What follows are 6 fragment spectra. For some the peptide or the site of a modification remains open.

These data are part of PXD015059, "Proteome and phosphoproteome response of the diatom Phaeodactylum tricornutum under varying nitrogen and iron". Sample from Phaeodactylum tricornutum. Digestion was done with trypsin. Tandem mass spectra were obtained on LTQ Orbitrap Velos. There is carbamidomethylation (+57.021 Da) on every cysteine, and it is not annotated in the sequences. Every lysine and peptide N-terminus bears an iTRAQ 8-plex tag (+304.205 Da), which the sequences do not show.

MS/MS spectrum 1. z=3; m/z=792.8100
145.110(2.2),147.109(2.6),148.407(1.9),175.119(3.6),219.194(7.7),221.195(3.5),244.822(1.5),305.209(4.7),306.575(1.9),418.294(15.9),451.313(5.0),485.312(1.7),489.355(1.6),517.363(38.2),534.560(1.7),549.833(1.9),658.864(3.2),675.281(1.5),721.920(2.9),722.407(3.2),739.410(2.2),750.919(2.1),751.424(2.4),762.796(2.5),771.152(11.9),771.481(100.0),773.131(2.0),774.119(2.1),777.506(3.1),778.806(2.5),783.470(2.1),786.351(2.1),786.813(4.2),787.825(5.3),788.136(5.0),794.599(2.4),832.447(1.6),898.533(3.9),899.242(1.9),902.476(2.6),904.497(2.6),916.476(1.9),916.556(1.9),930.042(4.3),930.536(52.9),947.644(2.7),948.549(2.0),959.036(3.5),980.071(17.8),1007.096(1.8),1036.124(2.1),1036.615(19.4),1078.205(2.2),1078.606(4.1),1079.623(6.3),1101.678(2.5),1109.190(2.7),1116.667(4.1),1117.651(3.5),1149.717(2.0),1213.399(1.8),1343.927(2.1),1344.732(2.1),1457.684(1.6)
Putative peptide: LVPGGGAIEM(+15.99)ALAVGLKR
Conf.: low
Alternative assignments: none close
Observed mass: 2375.408 Da
Peak annotations: [(175.12, "y1"), (418.29, "b1"), (517.36, "b2"), (771.48, "precursor-CH4SO³⁺"), (786.81, "precursor-H2O³⁺"), (898.53, "y16-CH4SO²⁺"), (930.54, "y16²⁺"), (947.64, "y6"), (980.07, "y17²⁺"), (1101.68, "b17²⁺")]

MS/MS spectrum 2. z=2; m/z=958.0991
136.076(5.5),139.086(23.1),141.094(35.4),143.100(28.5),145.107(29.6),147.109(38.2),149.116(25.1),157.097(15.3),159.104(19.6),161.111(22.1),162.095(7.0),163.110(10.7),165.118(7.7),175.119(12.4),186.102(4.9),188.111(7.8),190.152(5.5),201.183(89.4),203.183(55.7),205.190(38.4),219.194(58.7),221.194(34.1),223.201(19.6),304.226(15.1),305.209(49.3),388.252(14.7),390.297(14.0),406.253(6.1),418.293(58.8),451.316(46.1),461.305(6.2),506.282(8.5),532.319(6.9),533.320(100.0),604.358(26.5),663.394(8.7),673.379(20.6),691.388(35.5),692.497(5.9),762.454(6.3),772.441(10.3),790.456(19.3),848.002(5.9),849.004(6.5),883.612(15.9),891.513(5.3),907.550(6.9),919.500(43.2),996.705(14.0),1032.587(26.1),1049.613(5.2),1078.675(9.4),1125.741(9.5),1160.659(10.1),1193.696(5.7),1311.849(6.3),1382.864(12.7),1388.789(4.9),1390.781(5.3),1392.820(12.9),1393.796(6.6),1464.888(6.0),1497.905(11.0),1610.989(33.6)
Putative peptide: LDASVELKK
Conf.: very high
Alternative assignments: none close
Cleavages seen: 8 of 8; Observed mass: 1914.184 Da
Peak annotations: [(305.21, "intact tag"), (390.30, "a1"), (418.29, "b1"), (451.32, "y1"), (533.32, "b2"), (604.36, "b3"), (663.39, "a4"), (673.38, "b4-H2O"), (691.39, "b4"), (772.44, "b5-H2O"), (790.46, "b5"), (883.61, "y2"), (919.50, "b6"), (996.71, "y3"), (1032.59, "b7"), (1125.74, "y4"), (1311.85, "y6"), (1382.86, "y7"), (1464.89, "b8"), (1497.91, "y8")]

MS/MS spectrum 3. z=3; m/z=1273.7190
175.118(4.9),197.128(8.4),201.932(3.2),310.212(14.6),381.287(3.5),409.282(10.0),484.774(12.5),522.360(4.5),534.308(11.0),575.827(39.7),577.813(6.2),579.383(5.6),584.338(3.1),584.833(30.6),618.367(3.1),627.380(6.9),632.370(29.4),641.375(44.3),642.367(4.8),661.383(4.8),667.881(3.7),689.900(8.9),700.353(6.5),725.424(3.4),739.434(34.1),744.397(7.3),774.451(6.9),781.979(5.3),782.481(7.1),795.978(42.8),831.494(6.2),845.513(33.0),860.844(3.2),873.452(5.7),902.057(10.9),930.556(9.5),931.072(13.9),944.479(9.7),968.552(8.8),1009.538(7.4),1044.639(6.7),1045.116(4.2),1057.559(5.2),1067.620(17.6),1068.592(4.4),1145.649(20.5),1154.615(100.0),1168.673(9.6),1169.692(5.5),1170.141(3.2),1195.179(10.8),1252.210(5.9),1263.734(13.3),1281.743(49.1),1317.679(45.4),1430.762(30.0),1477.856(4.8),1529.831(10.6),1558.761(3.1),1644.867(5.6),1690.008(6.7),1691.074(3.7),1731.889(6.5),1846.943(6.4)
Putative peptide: EQVLGHVTIPVLVLGIDSDVLYPLAEQQELAR
Conf.: very high
Alternative assignments: none close
Cleavages seen: 25 of 31; Observed mass: 3818.135 Da
Peak annotations: [(175.12, "y1"), (197.13, "int PV"), (310.21, "int IPV"), (409.28, "int PVLV"), (484.77, "b6²⁺"), (534.31, "b7²⁺"), (575.83, "b8-H2O²⁺"), (577.81, "y10²⁺"), (579.38, "int PVLVLG"), (584.83, "b8²⁺"), (632.37, "b9-H2O²⁺"), (641.38, "b9²⁺"), (661.38, "b3"), (689.90, "b10²⁺"), (739.43, "b11²⁺"), (744.40, "y6"), (774.45, "b4"), (795.98, "b12²⁺"), (831.49, "b5"), (845.51, "b13²⁺"), (873.45, "y7"), (902.06, "b14²⁺"), (930.56, "b15²⁺"), (944.48, "y8"), (968.55, "b6"), (1044.64, "b17²⁺"), (1057.56, "y9"), (1067.62, "b7"), (1145.65, "b19²⁺"), (1154.62, "y10"), (1168.67, "b8"), (1195.18, "b20²⁺"), (1263.73, "b9-H2O"), (1281.74, "b9"), (1317.68, "y11"), (1430.76, "y12"), (1477.86, "b11"), (1529.83, "y13"), (1644.87, "y14"), (1690.01, "b13"), (1731.89, "y15"), (1846.94, "y16")]

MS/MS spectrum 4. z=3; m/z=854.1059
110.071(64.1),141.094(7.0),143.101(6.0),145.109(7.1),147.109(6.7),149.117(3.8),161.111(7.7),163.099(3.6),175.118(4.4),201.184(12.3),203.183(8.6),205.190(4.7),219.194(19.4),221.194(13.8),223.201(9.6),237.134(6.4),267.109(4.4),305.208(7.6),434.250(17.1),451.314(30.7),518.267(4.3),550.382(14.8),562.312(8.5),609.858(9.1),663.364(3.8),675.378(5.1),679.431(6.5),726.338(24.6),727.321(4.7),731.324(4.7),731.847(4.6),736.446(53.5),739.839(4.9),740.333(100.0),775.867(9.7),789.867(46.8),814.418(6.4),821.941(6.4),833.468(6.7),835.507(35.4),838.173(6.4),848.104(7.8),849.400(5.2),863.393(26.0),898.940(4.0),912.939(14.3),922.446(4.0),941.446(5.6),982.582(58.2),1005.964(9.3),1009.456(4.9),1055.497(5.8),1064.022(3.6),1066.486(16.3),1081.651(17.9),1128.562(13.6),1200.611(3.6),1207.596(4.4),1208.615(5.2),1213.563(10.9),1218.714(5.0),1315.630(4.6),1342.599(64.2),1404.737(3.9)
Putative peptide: EQTGDSSGFEHVFVGEVK
Conf.: very high
Alternative assignments: none close
Cleavages seen: 15 of 17; Observed mass: 2559.296 Da
Peak annotations: [(110.07, "imm H"), (237.13, "int HV"), (267.11, "int EH"), (434.25, "b1"), (451.31, "y1"), (550.38, "y2"), (562.31, "b2"), (609.86, "y8²⁺"), (663.36, "b3"), (679.43, "y3"), (731.32, "b11-H2O²⁺"), (736.45, "y4"), (740.33, "b11²⁺"), (789.87, "b12²⁺"), (835.51, "y5"), (848.10, "precursor-H2O³⁺"), (863.39, "b13²⁺"), (912.94, "b14²⁺"), (922.45, "b6"), (941.45, "b15²⁺"), (982.58, "y6"), (1005.96, "b16²⁺"), (1009.46, "b7"), (1055.50, "b17²⁺"), (1064.02, "y17²⁺"), (1066.49, "b8"), (1081.65, "y7"), (1213.56, "b9"), (1218.71, "y8"), (1342.60, "b10")]

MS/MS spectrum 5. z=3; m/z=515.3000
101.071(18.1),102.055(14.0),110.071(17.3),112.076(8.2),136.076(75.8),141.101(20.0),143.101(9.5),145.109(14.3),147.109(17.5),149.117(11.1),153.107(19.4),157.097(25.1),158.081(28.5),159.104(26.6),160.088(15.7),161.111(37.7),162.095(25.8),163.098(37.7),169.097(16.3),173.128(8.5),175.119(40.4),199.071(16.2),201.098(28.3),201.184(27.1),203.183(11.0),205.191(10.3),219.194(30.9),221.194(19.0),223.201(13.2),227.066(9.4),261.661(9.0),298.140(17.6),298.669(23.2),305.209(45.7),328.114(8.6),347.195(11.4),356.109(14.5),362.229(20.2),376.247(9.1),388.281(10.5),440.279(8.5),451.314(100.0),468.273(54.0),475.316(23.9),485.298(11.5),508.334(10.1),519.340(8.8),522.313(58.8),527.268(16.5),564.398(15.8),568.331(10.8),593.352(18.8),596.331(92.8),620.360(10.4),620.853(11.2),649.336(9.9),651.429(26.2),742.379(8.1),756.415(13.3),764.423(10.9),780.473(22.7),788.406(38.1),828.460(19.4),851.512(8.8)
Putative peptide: YQPAESLK
Conf.: very high
Alternative assignments: none close
Cleavages seen: 7 of 7; Observed mass: 1542.878 Da
Peak annotations: [(101.07, "imm Q"), (102.06, "imm E"), (136.08, "imm Y"), (298.14, "int PAE"), (305.21, "intact tag"), (440.28, "a1"), (451.31, "y1"), (468.27, "b1"), (564.40, "y2"), (568.33, "a2"), (596.33, "b2"), (651.43, "y3"), (764.42, "b4"), (780.47, "y4"), (851.51, "y5")]

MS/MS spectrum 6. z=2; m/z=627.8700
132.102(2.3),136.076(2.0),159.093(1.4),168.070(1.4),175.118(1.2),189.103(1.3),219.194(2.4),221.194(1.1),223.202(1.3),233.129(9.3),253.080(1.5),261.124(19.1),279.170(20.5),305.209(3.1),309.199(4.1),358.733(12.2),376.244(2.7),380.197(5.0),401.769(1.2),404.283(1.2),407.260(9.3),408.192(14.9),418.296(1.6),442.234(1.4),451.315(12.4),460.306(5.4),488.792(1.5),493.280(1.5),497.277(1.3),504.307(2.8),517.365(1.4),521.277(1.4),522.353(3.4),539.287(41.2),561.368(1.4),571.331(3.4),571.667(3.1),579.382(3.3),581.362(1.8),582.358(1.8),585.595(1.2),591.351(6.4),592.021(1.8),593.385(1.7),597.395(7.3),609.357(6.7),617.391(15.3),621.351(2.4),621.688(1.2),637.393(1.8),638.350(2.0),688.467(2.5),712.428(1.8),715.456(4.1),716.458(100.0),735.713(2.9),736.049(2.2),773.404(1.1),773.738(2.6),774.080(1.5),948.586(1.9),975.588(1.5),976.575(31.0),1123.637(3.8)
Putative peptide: AQLVPYFL
Conf.: very high
Alternative assignments: none close
Cleavages seen: 7 of 7; Observed mass: 1253.725 Da
Peak annotations: [(132.10, "y1"), (136.08, "imm Y"), (233.13, "int PY-CO"), (261.12, "int PY"), (279.17, "y2"), (376.24, "b1"), (408.19, "int PYF"), (442.23, "y3"), (504.31, "b2"), (521.28, "y4-H2O"), (539.29, "y4"), (617.39, "b3"), (638.35, "y5"), (688.47, "a4"), (716.46, "b4"), (948.59, "a6"), (976.58, "b6"), (1123.64, "b7")]